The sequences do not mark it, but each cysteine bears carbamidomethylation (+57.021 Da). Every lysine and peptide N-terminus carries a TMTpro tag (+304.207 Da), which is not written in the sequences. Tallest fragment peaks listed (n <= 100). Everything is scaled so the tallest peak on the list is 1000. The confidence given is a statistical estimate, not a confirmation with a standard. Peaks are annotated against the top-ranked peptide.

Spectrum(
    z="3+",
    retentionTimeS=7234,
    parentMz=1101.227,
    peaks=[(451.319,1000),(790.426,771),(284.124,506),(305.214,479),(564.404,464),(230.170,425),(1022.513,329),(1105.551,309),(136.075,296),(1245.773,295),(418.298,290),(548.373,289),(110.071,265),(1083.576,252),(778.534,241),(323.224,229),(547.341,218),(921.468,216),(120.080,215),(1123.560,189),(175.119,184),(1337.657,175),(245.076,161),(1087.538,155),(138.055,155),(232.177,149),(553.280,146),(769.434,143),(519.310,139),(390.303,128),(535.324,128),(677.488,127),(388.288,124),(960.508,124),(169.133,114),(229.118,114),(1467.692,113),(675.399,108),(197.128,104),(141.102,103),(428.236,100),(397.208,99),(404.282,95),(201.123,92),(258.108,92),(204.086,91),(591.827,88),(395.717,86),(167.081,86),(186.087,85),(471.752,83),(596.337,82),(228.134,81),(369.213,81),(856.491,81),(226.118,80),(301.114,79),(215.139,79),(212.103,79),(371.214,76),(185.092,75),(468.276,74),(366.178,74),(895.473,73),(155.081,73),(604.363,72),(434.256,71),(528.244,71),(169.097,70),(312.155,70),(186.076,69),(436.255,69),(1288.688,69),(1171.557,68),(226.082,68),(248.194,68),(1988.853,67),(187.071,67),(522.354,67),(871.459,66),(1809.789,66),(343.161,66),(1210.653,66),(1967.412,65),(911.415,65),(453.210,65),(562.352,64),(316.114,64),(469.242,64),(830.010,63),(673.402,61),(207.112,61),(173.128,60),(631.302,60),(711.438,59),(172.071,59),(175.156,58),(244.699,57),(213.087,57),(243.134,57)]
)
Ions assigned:
y1 451.32
y2 564.40
y3 677.49
y4 778.53
y9 1245.77
b1 418.30
b2 547.34
b3 675.40
b4 790.43
b5 921.47
b6 1022.51
b7 1123.56
b9 1337.66
b7-H2O 1105.55
a1 390.30
int(PAD) 284.12
int(DEA) 316.11
int(PADI) 397.21
whole tag 305.21
Candidate: LEQDMTTVDEADEGSMPADIATLLK [secure, 99%]
Mods: only the fixed ones
Molecular formula: C128[13C]14H235N29[15N]4O51S2
Monoisotopic mass: 3300.6602 Da
Matched intensity: 42%
Protein: SWI/SNF-related matrix-associated actin-dependent regulator of chromatin subfamily A containing DEAD/H box 1 (Smarcad1, Q04692)
Location: 992-1016
Residues the ladder does not order: V8-D9, E10-M16, P17-A21

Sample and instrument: Organism of origin: Mus musculus. The digestion used trypsin. Spectra were acquired on Orbitrap Fusion Lumos.